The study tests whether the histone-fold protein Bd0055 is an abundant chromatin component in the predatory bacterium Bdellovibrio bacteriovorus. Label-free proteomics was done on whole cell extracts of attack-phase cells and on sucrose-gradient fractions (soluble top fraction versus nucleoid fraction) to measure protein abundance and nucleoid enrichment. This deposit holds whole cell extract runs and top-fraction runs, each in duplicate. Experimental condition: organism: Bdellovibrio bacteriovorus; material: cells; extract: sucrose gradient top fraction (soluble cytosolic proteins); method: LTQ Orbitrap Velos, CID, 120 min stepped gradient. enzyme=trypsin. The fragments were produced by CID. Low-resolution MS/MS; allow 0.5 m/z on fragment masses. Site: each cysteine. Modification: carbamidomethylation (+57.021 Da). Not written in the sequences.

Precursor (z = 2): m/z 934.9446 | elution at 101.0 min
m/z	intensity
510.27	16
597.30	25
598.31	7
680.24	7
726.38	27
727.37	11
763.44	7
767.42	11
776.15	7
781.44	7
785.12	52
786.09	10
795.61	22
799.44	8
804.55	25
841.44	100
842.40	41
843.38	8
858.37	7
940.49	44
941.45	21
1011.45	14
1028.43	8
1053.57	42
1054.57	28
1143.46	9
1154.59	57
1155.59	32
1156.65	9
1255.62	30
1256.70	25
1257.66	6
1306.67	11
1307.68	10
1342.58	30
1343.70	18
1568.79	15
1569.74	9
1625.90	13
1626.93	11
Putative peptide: NEGPESTTLVDESYSLK (prob. 0.99)
Elemental formula: C79H125N19O33
Calculated mass: 1867.8687 Da
Mass error: +3.2 ppm
Explained intensity: 83%
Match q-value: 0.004
Protein: Uncharacterized protein (Bd0641, Q6MQ44)
Protein positions: 208-224
Peptide ends: one end was not made by the enzyme
Order not shown by the fragments: N1-E2, P4-S6, Y14-K17
Ions assigned:
510.27 → y4
597.30 → y5
598.31 → y5 isotope
726.38 → y6
727.37 → y6 isotope
776.15 → y14-18^2
785.12 → y14^2
804.55 → y15-18^2
841.44 → y7
842.40 → y7 isotope
940.49 → y8
941.45 → y8 isotope
1011.45 → b10-17
1028.43 → b10
1053.57 → y9
1054.57 → y9 isotope
1143.46 → b11
1154.59 → y10
1155.59 → y10 isotope
1255.62 → y11
1256.70 → y11 isotope
1342.58 → b13-17 or y12
1568.79 → y14
1569.74 → y14 isotope
1625.90 → y15
1626.93 → y15 isotope